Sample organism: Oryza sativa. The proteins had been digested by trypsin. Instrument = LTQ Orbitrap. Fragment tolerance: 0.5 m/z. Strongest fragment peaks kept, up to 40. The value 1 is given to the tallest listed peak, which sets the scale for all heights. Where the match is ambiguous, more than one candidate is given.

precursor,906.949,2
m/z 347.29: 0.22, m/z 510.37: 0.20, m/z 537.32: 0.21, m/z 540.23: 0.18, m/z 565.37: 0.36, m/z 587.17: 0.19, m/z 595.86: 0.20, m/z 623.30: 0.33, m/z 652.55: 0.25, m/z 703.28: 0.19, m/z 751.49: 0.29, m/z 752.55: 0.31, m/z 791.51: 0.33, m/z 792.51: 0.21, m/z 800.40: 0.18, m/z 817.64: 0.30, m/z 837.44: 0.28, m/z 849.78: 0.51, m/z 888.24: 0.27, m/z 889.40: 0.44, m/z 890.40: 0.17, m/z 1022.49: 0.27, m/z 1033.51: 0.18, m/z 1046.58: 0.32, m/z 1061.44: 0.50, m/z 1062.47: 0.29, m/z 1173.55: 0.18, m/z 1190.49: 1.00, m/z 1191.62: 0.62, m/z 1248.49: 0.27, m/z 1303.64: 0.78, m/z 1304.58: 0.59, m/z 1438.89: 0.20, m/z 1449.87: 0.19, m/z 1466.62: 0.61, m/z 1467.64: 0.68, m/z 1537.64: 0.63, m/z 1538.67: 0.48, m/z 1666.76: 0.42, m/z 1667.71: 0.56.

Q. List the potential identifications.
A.
* RFNFPENGVELYAEK (99%)

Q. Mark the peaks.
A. 1190.49 b10 | 1303.64 b11 | 1467.64 b12 isotope | 1537.64 b13 | 1191.62 b10 isotope | 1466.62 b12 | 1304.58 b11 isotope | 1061.44 b9 | 1538.67 b13 isotope | 1666.76 b14 | 565.37 b4 | 623.30 y5 | 791.51 b6 | 1062.47 b9 isotope | 1022.49 y9 | 1248.49 y11 | 652.55 b11++ | 347.29 y3 | 537.32 a4 | 792.51 b6 isotope | 595.86 b10++ | 510.37 y4 | 1033.51 a9 | 1173.55 b10-NH3

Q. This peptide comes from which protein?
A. 30S ribosomal protein S3, chloroplastic (Os07g0608500, A3BM20), residues 78 to 92; it is shared, with other genes numbering 1.